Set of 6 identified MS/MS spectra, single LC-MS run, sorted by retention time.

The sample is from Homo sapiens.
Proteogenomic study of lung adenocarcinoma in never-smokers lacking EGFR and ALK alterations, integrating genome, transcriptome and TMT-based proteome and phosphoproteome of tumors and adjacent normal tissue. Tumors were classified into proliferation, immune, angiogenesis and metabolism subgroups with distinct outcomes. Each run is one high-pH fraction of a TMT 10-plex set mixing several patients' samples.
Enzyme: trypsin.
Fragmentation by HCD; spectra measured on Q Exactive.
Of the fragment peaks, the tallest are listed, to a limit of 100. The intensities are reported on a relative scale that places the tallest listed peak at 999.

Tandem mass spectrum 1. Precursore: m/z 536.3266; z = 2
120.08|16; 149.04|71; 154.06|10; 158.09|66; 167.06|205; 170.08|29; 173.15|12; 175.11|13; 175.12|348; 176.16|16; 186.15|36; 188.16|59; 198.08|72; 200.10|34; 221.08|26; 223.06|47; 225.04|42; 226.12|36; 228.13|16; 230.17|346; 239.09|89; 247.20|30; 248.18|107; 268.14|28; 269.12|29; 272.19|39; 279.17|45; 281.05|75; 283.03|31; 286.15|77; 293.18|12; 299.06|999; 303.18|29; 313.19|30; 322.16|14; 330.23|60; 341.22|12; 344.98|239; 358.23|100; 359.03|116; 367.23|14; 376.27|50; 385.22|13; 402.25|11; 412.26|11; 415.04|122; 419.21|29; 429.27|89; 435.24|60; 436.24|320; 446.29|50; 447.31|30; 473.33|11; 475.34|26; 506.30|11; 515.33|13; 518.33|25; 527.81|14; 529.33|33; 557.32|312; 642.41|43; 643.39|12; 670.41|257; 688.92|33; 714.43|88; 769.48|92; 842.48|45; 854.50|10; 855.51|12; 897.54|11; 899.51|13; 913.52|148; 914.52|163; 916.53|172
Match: [+229.1629]-QAQLVQR
Confidence: very strong, 99%
Other contenders: n/a
Formula: C43[13C]4H83N14[15N]O13; Cleavages seen: 6 of 6; Protein: Rootletin (CROCC, Q5TZA2); Location: 169-175
Peak identities:
158.09 → y1-NH3
175.12 → y1
230.17 → cleaved tag
286.15 → y2-NH3
303.18 → y2
313.19 → AQL internal
330.23 → a1
341.22 → QLV internal
358.23 → b1
385.22 → y3-NH3
402.25 → y3
412.26 → AQLV internal
429.27 → b2
515.33 → y4
527.81 → precursor-NH3²⁺
529.33 → a3
557.32 → b3
642.41 → a4
643.39 → y5
670.41 → b4
714.43 → y6
769.48 → b5
897.54 → b6

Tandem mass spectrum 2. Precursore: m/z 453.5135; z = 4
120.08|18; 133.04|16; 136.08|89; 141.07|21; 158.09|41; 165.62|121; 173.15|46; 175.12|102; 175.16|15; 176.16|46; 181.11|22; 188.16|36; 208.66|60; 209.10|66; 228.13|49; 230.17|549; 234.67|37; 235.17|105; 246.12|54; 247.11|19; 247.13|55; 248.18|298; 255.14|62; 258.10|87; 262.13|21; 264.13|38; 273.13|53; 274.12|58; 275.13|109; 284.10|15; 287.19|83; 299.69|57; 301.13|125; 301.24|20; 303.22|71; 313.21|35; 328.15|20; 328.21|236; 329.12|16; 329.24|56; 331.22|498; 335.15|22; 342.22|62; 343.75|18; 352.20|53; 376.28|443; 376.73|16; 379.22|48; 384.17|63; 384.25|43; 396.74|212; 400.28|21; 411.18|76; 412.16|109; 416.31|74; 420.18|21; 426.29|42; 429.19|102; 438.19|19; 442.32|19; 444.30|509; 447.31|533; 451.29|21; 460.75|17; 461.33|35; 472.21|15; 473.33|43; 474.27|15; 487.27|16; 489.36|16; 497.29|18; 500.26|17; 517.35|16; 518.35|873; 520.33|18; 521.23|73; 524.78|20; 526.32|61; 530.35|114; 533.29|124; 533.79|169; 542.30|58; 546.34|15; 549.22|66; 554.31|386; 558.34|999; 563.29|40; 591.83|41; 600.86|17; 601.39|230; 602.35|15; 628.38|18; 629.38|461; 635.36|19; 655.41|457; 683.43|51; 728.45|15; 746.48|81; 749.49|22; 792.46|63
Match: [+229.1629]-TLNAVQYHHAAK[+229.1629]
Confidence: very strong, 99%
Other contenders: n/a
Formula: C76[13C]8H133N21[15N]2O21; Cleavages seen: 10 of 11; Protein: Purine nucleoside phosphorylase LACC1 (LACC1, Q8IV20); Location: 27-38
Peak identities:
136.08 → imm. Y
181.11 → HA-CO internal
209.10 → HA internal
228.13 → LN internal
230.17 → cleaved tag
247.13 → HH-CO internal
273.13 → YH-CO internal
275.13 → HH internal
301.13 → YH internal
303.22 → a1
328.21 → y4²⁺
331.22 → b1
376.28 → y1
396.74 → y5²⁺
416.31 → a2
426.29 → b2-H2O
429.19 → QYH internal
438.19 → YHH internal
444.30 → b2
447.31 → y2
518.35 → y3
530.35 → a3
533.79 → y7-NH3²⁺
542.30 → y7²⁺
558.34 → b3
591.83 → y8²⁺
601.39 → a4
629.38 → b4
655.41 → y4
728.45 → b5
792.46 → y5

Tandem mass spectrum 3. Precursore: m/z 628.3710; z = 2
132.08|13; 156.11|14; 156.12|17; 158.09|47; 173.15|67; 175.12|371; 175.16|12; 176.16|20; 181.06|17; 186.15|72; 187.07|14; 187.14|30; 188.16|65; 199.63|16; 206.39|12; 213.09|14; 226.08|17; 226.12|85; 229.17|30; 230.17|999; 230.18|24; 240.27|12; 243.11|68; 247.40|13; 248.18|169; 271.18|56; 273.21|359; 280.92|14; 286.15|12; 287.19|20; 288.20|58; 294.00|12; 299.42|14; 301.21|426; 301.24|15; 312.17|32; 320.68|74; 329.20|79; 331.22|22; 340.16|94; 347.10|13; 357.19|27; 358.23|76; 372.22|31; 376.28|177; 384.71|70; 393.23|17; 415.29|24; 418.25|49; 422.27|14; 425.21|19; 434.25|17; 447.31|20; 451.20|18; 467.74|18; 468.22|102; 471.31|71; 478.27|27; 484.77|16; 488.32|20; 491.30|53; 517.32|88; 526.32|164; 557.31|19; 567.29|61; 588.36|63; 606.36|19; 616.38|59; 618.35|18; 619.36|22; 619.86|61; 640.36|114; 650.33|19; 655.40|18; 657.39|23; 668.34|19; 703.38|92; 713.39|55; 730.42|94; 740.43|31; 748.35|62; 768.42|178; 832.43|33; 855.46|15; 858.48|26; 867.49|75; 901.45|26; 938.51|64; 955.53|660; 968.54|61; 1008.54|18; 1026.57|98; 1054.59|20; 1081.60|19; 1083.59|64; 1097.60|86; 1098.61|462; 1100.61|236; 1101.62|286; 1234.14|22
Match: [+229.1629]-APQNQVTLR
Confidence: very strong, 99%
Other contenders: n/a
Formula: C51[13C]4H95N16[15N]O16; Cleavages seen: 8 of 8; Protein: Laminin subunit alpha-3 (LAMA3, Q16787); Location: 1110-1118
Peak identities:
158.09 → y1-NH3
175.12 → y1
230.17 → cleaved tag
271.18 → y2-NH3
273.21 → a1
288.20 → y2
301.21 → b1
340.16 → PQN internal
372.22 → y3-NH3
468.22 → PQNQ internal
478.27 → y8²⁺
488.32 → y4
526.32 → b3
567.29 → PQNQV internal
616.38 → y5
619.36 → precursor-H2O²⁺
619.86 → precursor-NH3²⁺
640.36 → b4
713.39 → y6-NH3
730.42 → y6
740.43 → a5
768.42 → b5
858.48 → y7
867.49 → b6
938.51 → y8-NH3
955.53 → y8
968.54 → b7

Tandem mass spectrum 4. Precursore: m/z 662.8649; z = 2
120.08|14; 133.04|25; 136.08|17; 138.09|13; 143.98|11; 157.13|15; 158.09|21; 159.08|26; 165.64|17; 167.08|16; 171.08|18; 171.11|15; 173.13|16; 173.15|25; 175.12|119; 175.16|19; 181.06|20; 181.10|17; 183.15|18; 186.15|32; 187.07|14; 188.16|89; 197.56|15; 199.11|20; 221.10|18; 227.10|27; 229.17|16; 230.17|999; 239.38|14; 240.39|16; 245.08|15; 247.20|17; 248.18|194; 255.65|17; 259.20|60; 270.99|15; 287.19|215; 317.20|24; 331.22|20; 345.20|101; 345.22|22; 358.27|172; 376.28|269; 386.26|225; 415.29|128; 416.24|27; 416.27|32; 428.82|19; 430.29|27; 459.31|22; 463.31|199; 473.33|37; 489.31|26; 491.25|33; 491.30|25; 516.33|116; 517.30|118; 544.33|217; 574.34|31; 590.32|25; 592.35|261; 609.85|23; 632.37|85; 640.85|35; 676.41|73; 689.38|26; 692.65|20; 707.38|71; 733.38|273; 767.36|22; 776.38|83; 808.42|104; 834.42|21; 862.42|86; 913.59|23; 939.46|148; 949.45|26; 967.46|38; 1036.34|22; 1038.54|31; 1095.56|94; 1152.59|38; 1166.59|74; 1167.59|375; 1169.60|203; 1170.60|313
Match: [+229.1629]-GVMTDESK[+229.1629]
Confidence: very strong, 99%
Other contenders: n/a
Formula: C50[13C]8H99N11[15N]2O19S; Cleavages seen: 7 of 7; Protein: Dedicator of cytokinesis protein 2 (DOCK2, Q92608); Location: 1190-1197
Peak identities:
230.17 → cleaved tag
259.20 → a1
287.19 → b1
358.27 → a2
376.28 → y1
386.26 → b2
463.31 → y2
489.31 → a3
517.30 → b3
574.34 → y3-H2O
592.35 → y3
707.38 → y4
733.38 → b5
808.42 → y5
834.42 → a6
862.42 → b6
939.46 → y6
949.45 → b7
1038.54 → y7

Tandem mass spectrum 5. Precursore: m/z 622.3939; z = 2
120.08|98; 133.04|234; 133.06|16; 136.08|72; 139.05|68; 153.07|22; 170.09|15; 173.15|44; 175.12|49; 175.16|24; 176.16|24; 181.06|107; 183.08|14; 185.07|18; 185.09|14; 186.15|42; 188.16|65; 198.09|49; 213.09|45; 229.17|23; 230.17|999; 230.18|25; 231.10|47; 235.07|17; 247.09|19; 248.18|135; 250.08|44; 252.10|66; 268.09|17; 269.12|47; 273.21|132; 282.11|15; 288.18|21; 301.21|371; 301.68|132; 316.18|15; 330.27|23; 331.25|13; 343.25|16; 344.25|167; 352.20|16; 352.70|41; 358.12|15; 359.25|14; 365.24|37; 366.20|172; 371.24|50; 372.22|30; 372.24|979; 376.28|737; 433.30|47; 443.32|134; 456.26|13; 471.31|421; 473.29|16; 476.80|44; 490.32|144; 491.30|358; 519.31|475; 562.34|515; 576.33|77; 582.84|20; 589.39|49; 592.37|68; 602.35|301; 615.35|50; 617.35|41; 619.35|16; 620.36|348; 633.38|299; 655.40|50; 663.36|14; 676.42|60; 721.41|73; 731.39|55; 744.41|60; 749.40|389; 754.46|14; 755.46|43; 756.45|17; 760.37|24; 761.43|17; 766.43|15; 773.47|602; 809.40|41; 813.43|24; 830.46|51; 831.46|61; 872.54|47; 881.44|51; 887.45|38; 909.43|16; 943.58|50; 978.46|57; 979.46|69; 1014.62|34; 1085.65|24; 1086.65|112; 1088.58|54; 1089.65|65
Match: [+229.1629]-AAVPSVNK[+229.1629]
Confidence: very strong, 99%
Other contenders: n/a
Formula: C50[13C]8H100N12[15N]2O15; Cleavages seen: 7 of 7; Protein: Protein MANBAL (MANBAL, Q9NQG1); Location: 68-75
Peak identities:
230.17 → cleaved tag
273.21 → a1
301.21 → b1
344.25 → a2
359.25 → y1-NH3
372.24 → b2
376.28 → y1
443.32 → a3
471.31 → b3
473.29 → y2-NH3
490.32 → y2
589.39 → y3
655.40 → b5
676.42 → y4
754.46 → b6
755.46 → y5-H2O
756.45 → y5-NH3
773.47 → y5
872.54 → y6
943.58 → y7

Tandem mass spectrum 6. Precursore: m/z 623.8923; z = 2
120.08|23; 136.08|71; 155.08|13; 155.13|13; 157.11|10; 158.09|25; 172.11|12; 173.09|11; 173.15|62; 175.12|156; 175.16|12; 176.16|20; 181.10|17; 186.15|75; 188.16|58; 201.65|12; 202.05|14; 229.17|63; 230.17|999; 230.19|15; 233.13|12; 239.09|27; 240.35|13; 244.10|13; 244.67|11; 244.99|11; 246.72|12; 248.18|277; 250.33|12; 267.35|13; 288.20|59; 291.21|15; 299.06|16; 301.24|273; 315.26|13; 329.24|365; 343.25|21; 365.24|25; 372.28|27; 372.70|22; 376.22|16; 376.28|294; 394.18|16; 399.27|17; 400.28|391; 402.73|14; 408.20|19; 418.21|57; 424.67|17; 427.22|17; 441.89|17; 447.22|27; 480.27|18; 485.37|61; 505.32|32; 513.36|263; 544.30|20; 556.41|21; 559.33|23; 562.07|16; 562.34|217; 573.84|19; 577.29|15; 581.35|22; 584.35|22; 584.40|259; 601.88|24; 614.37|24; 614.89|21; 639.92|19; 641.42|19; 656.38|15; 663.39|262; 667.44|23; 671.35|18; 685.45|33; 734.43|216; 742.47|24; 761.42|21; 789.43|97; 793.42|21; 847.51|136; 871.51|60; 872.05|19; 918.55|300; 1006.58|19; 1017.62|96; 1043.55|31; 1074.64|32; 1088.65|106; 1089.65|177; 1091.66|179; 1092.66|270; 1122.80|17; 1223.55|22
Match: [+229.1629]-IGLQTEK[+229.1629]
Confidence: strong, 90%
Other contenders: n/a
Formula: C50[13C]8H101N11[15N]2O16; Cleavages seen: 6 of 6; Protein: Dynein axonemal heavy chain 11 (DNAH11, Q96DT5); Location: 3141-3147
Peak identities:
230.17 → cleaved tag
315.26 → a1
343.25 → b1
372.28 → a2
376.28 → y1
400.28 → b2
485.37 → a3
505.32 → y2
513.36 → b3
614.89 → precursor-H2O²⁺
641.42 → b4
734.43 → y4
742.47 → b5
847.51 → y5
871.51 → b6